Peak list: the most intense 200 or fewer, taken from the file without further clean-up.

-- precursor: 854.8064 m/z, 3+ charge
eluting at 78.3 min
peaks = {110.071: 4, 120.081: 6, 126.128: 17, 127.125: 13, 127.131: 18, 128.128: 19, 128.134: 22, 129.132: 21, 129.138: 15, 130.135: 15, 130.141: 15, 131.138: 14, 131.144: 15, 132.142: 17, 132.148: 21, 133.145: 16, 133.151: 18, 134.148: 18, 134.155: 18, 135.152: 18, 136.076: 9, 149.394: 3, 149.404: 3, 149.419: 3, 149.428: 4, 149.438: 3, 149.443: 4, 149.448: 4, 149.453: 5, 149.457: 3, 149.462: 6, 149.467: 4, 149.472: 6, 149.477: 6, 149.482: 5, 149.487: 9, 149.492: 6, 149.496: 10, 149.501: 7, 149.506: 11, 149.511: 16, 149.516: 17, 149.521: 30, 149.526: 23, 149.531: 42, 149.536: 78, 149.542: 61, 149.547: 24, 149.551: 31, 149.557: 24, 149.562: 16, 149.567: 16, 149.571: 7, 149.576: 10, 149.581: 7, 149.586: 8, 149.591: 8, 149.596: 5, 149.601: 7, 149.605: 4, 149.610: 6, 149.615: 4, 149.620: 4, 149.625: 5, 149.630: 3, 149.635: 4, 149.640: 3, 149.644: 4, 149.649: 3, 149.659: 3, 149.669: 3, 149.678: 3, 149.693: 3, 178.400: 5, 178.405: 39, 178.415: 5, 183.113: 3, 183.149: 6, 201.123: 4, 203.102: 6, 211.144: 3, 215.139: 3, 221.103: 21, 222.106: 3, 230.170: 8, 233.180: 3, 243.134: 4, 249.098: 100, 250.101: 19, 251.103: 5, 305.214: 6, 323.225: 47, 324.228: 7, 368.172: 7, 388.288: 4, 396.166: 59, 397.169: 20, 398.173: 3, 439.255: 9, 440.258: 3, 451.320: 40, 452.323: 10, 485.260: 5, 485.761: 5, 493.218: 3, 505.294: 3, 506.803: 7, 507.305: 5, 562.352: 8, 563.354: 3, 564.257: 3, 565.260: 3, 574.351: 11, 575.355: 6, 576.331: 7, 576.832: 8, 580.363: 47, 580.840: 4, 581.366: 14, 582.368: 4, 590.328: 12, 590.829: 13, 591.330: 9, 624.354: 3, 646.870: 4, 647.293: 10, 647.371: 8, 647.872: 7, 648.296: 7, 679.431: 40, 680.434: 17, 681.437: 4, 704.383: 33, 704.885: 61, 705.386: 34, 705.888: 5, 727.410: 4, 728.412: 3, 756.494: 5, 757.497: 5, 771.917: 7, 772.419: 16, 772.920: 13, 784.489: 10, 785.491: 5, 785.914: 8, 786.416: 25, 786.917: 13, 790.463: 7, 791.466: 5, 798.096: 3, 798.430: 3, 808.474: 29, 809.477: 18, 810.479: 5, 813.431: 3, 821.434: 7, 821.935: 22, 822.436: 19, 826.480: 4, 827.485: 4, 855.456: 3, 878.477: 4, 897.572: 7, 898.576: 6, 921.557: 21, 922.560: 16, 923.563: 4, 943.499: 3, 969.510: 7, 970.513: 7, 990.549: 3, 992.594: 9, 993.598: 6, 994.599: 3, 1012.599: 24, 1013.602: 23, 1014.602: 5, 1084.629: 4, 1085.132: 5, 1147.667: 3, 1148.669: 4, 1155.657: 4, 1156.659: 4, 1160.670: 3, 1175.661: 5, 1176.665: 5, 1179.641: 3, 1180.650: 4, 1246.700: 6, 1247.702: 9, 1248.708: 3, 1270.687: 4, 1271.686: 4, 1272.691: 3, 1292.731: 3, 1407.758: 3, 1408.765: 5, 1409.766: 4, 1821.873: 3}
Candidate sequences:
1. [TMTpro]-Q[Ammonia-loss]HFPATPLLDYALEVEK[TMTpro] - 0.70
Observed mass: 2561.397 Da
Fragment ions:
mz,ion
451.320,y1
580.363,y2
679.431,y3
808.474,y4
921.557,y5
992.594,y6
1155.657,y7
1270.687,y8
969.510,b6
485.260,b6(2+)
1179.641,b8
590.328,b8(2+)
1292.731,b9
646.870,b9(2+)
1407.758,b10
704.383,b10(2+)
785.914,b11(2+)
821.434,b12(2+)
562.352,y2-H2O
790.463,y4-H2O
324.228,int. PLL
439.255,int. PLLD
110.071,H immonium
120.081,F immonium
136.076,Y immonium
305.214,intact tag
126.128,tag reporter
127.125,tag reporter
127.131,tag reporter
128.128,tag reporter
128.134,tag reporter
129.132,tag reporter
129.138,tag reporter
130.135,tag reporter
130.141,tag reporter
131.138,tag reporter
131.144,tag reporter
132.142,tag reporter
132.148,tag reporter
133.145,tag reporter
133.151,tag reporter
134.148,tag reporter
134.155,tag reporter
135.152,tag reporter
440.258,int. PLLD M+1
452.323,y1 M+1
485.761,b6(2+) M+1
563.354,y2-H2O M+1
581.366,y2 M+1
582.368,y2 M+2
590.829,b8(2+) M+1
591.330,b8(2+) M+2
680.434,y3 M+1
681.437,y3 M+2
791.466,y4-H2O M+1
809.477,y4 M+1
810.479,y4 M+2
922.560,y5 M+1
923.563,y5 M+2
970.513,b6 M+1
993.598,y6 M+1
994.599,y6 M+2
1156.659,y7 M+1
1271.686,y8 M+1
1272.691,y8 M+2

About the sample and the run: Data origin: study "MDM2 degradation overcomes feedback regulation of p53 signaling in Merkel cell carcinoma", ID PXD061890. Taxon: Homo sapiens. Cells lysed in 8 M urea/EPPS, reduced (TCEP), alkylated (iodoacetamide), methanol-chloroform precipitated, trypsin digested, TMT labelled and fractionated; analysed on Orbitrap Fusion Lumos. Proteolytic enzyme: trypsin. Spectra from Orbitrap Fusion Lumos, fragmentation method HCD.